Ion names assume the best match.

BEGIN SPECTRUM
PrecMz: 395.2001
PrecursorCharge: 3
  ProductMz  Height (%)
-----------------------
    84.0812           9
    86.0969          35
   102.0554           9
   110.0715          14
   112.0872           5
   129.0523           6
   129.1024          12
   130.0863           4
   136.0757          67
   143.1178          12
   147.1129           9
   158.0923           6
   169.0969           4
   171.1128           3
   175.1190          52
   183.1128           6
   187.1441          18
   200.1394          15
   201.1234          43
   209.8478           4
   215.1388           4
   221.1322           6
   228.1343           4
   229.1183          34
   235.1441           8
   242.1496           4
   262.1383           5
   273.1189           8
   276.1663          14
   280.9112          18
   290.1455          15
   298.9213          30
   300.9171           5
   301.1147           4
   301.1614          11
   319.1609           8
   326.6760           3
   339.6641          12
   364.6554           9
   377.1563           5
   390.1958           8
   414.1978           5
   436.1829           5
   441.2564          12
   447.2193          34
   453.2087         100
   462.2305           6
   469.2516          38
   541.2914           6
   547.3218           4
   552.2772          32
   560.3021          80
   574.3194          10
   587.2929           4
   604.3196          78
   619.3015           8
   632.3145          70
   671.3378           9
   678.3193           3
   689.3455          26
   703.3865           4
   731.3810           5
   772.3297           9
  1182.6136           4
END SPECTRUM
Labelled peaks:
175.1190: y1 +R
290.1455: y2 +D
453.2087: y3 +Y
552.2772: y4 +V
301.1614: b3 +GSR
469.2516: b5 +PA
632.3145: b6 +Y
731.3810: b7 +V
158.0923: y1-NH3
273.1189: y2-NH3
436.1829: y3-NH3
441.2564: a5
604.3196: a6
703.3865: a7
112.0872: imm. R-NH3
136.0757: imm. Y
Leading candidate: GSRPAYVYDR
Reliability: confident
Calculated monoisotopic mass: 1182.5782 Da | Mass error: +0.3 ppm | Backbone bonds with an ion: 6 of 9 | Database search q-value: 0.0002 | From protein: TPM domain-containing protein (NVIE_017510, A0A060HHE5) | Measured neutral mass: 1182.578 Da | Order taken from the database: G1-R3, P4-A5

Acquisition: The sample analysed here came from Nitrososphaera viennensis EN76. Proteolytic enzyme: trypsin. Measurements were performed with Q Exactive HF as the instrument. Where isotope peaks gave a fragment's charge, it was converted to its singly charged m/z.